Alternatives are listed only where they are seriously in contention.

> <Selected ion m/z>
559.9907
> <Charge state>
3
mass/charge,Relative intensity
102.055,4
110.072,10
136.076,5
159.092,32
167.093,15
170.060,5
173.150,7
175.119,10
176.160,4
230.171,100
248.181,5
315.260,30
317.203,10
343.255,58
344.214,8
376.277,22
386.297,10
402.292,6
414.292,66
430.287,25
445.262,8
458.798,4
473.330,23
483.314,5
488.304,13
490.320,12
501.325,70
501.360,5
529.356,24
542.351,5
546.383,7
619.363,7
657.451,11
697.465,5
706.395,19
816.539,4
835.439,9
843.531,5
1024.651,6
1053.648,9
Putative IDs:
1) SLVK[+229.1629]WESENK[+229.1629]	99%
Formula: C70[13C]8H126N16[15N]2O22
Calculated mass: 1676.9503 Da
Precursor error: -0.0 ppm
Matched intensity: 32%
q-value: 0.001
Source protein: Cellular retinoic acid-binding protein 2 (CRABP2, P29373)
Residues: 84-93
Species: Homo sapiens
Observed mass: 1676.950 Da
Residues whose order the peaks leave open: S1-K4
Annotated peaks: 376.277: y1+, 490.320: y2+, 619.363: y3+, 706.395: y4+, 835.439: y5+, 657.451: b4+, 843.531: b5+, 102.055: Imm-E, 159.092: Imm-W, 230.171: whole tag

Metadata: Taxon: Homo sapiens. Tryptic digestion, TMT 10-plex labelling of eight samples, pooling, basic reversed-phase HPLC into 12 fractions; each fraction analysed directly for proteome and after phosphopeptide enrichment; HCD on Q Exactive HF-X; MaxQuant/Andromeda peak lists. Sample details: strain: iPSC line with NKX2-1 GFP and SFTPC tdTomato reporters; material: iPSC-derived alveolar epithelial type 2 cells; genotype: doxycycline-inducible KRAS G12D in AAVS1; extract: whole proteome; tmt mix: doxycycline vs vehicle. Enzyme: trypsin. The mass spectrometer used for acquisition was Q Exactive HF-X. Multiply charged fragments may be listed at their singly charged m/z, since the data were charge-deconvoluted.